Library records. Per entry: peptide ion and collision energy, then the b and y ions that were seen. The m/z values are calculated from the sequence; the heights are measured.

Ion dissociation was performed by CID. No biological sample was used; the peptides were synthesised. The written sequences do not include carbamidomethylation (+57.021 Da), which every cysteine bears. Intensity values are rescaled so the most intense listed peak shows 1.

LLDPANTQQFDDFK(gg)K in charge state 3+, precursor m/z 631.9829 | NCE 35
Mz 227.1754 Int 0.50 = b2 / Mz 268.6632 Int 0.02 = y3++ / Mz 342.2024 Int 0.57 = b3 /
Mz 383.6901 Int 0.03 = y5++ / Mz 389.2507 Int 0.04 = y2 / Mz 439.2551 Int 0.02 = b4 /
Mz 457.2243 Int 0.06 = y6++ / Mz 510.2922 Int 0.07 = b5 / Mz 521.2536 Int 0.05 = y7++ /
Mz 536.3191 Int 0.08 = y3 / Mz 585.2829 Int 0.04 = y8++ / Mz 624.3351 Int 0.12 = b6 /
Mz 651.3461 Int 0.13 = y4 / Mz 692.8282 Int 0.08 = y10++ / Mz 725.3828 Int 0.03 = b7 /
Mz 766.3730 Int 0.15 = y5 / Mz 776.8732 Int 1.00 = y12++ / Mz 853.4414 Int 0.06 = b8 /
Mz 874.4179 Int 0.01 = b14++ / Mz 890.9286 Int 0.07 = y14++ / Mz 913.4414 Int 0.12 = y6 /
Mz 981.5000 Int 0.05 = b9 / Mz 1041.5000 Int 0.04 = y7

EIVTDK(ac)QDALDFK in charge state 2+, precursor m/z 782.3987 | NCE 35
Mz 243.1339 Int 0.07 = b2 / Mz 294.1812 Int 0.32 = y2 / Mz 342.2024 Int 0.11 = b3 /
Mz 354.6818 Int 0.04 = y6++ / Mz 409.2082 Int 0.47 = y3 / Mz 418.7111 Int 0.02 = y7++ /
Mz 443.2500 Int 0.06 = b4 / Mz 486.2376 Int 0.05 = b8++ / Mz 503.7638 Int 0.05 = y8++ /
Mz 521.7562 Int 0.02 = b9++ / Mz 522.2922 Int 0.28 = y4 / Mz 558.2770 Int 0.07 = b5 /
Mz 561.2773 Int 0.05 = y9++ / Mz 578.2982 Int 0.02 = b10++ / Mz 593.3293 Int 0.25 = y5 /
Mz 611.8011 Int 0.53 = y10++ / Mz 635.8117 Int 0.09 = b11++ / Mz 661.3353 Int 0.98 = y11++ /
Mz 708.3563 Int 0.37 = y6 / Mz 709.3459 Int 0.17 = b12++ / Mz 717.8774 Int 0.13 = y12++ /
Mz 728.3825 Int 0.21 = b6 / Mz 836.4149 Int 0.39 = y7 / Mz 856.4411 Int 0.11 = b7 /
Mz 971.4680 Int 0.14 = b8 / Mz 1006.5204 Int 0.40 = y8 / Mz 1042.5051 Int 0.17 = b9 /
Mz 1121.5474 Int 0.58 = y9 / Mz 1155.5892 Int 0.26 = b10 / Mz 1222.5950 Int 1.00 = y10 /
Mz 1270.6161 Int 0.28 = b11 / Mz 1321.6635 Int 0.22 = y11 / Mz 1417.6846 Int 0.17 = b12 /
Mz 1434.7474 Int 0.01 = y12

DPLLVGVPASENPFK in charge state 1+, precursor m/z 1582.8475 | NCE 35
Mz 505.2769 Int 0.01 = y4 / Mz 595.3450 Int 0.02 = b6 / Mz 694.4134 Int 0.05 = b7 /
Mz 721.3515 Int 0.03 = y6 / Mz 889.4414 Int 0.43 = y8 / Mz 988.5098 Int 0.03 = y9 /
Mz 1045.5312 Int 0.15 = y10 / Mz 1144.5997 Int 0.05 = y11 / Mz 1192.6208 Int 0.02 = b12 /
Mz 1257.6837 Int 0.07 = y12 / Mz 1370.7678 Int 0.07 = y13 / Mz 1467.8206 Int 1.00 = y14

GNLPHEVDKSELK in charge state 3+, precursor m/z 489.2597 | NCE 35
Mz 172.0717 Int 0.12 = b2 / Mz 260.1969 Int 0.13 = y2 / Mz 285.1557 Int 0.07 = b3 /
Mz 302.6869 Int 0.03 = y5++ / Mz 360.2003 Int 0.01 = y6++ / Mz 409.7346 Int 0.04 = y7++ /
Mz 474.2558 Int 0.09 = y8++ / Mz 476.2715 Int 0.05 = y4 / Mz 542.7853 Int 0.09 = y9++ /
Mz 591.3117 Int 1.00 = y10++ / Mz 603.7911 Int 0.14 = b11++ / Mz 604.3665 Int 0.17 = y5 /
Mz 648.3100 Int 0.36 = b6 / Mz 660.3331 Int 0.04 = b12++ / Mz 719.3934 Int 0.01 = y6 /
Mz 862.4053 Int 0.02 = b8 / Mz 947.5044 Int 0.02 = y8

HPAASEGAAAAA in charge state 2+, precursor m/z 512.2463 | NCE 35
Mz 161.0921 Int 0.02 = y2 / Mz 396.6854 Int 0.01 = b9++ / Mz 432.2039 Int 0.11 = b10++ /
Mz 467.7225 Int 1.00 = b11++ / Mz 721.3264 Int 0.01 = b8 / Mz 792.3635 Int 0.03 = b9 /
Mz 863.4006 Int 0.10 = b10

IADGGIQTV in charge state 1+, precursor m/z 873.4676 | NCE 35
Mz 300.1554 Int 0.03 = b3 / Mz 347.1925 Int 0.16 = y3 / Mz 357.1768 Int 0.02 = b4 /
Mz 414.1983 Int 0.16 = b5 / Mz 460.2766 Int 0.03 = y4 / Mz 517.2980 Int 0.03 = y5 /
Mz 527.2824 Int 0.48 = b6 / Mz 574.3195 Int 0.22 = y6 / Mz 655.3409 Int 0.95 = b7 /
Mz 689.3464 Int 0.27 = y7 / Mz 756.3887 Int 1.00 = b8 / Mz 760.3835 Int 0.05 = y8

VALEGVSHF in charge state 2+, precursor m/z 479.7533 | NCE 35
Mz 166.0863 Int 0.15 = y1 / Mz 171.1128 Int 0.26 = b2 / Mz 284.1969 Int 0.20 = b3 /
Mz 303.1452 Int 0.10 = y2 / Mz 390.1772 Int 0.30 = y3 / Mz 394.7005 Int 0.84 = y7++ /
Mz 397.2138 Int 0.27 = b8++ / Mz 413.2395 Int 0.34 = b4 / Mz 430.2191 Int 0.04 = y8++ /
Mz 470.2609 Int 0.30 = b5 / Mz 489.2456 Int 0.11 = y4 / Mz 546.2671 Int 1.00 = y5 /
Mz 569.3293 Int 0.14 = b6 / Mz 656.3614 Int 0.03 = b7 / Mz 675.3097 Int 0.63 = y6 /
Mz 788.3937 Int 0.92 = y7 / Mz 793.4203 Int 0.19 = b8 / Mz 859.4308 Int 0.14 = y8